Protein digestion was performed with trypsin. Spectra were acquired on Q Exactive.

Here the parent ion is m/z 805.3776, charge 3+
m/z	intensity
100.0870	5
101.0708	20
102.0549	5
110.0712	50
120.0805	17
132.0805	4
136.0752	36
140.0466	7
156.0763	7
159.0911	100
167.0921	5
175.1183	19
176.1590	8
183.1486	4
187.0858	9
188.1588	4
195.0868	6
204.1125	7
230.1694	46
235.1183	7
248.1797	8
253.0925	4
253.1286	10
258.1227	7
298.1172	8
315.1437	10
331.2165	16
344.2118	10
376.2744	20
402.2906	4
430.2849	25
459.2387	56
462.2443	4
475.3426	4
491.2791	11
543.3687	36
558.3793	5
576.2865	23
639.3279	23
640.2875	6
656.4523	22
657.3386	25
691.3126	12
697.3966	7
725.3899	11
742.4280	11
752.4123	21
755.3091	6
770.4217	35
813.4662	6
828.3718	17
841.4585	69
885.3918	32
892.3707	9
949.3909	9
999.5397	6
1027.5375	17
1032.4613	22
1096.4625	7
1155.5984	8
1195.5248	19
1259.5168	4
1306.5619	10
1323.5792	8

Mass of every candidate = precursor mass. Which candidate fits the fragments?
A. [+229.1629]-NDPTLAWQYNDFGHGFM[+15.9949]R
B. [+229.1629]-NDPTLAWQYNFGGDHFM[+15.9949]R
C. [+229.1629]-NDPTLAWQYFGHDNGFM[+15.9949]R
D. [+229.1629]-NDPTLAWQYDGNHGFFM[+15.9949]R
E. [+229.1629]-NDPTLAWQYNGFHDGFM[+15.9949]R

C
Totals of matched b and y ions: 11 for A, 11 for B, 14 for C, 11 for D and 11 for E.

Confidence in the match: 99%
What each peak is: 101.0708 = immonium Q | 110.0712 = immonium H | 120.0805 = immonium F | 136.0752 = immonium Y | 159.0911 = immonium W | 167.0921 = internal GH-CO | 175.1183 = y1 | 195.0868 = internal GH | 230.1694 = whole tag | 253.0925 = internal HD | 258.1227 = internal AW | 315.1437 = internal WQ | 344.2118 = b1 | 459.2387 = b2 | 462.2443 = y4-CH4SO | 576.2865 = y5-CH4SO | 639.3279 = b4-H2O | 640.2875 = y5 | 657.3386 = b4 | 691.3126 = y6-CH4SO | 742.4280 = a5 | 752.4123 = b5-H2O | 755.3091 = y6 | 770.4217 = b5 | 813.4662 = a6 | 828.3718 = y7-CH4SO | 841.4585 = b6 | 885.3918 = y8-CH4SO | 892.3707 = y7 | 949.3909 = y8 | 999.5397 = a7 | 1027.5375 = b7 | 1032.4613 = y9-CH4SO | 1096.4625 = y9 | 1155.5984 = b8 | 1195.5248 = y10-CH4SO | 1259.5168 = y10 | 1323.5792 = y11-CH4SO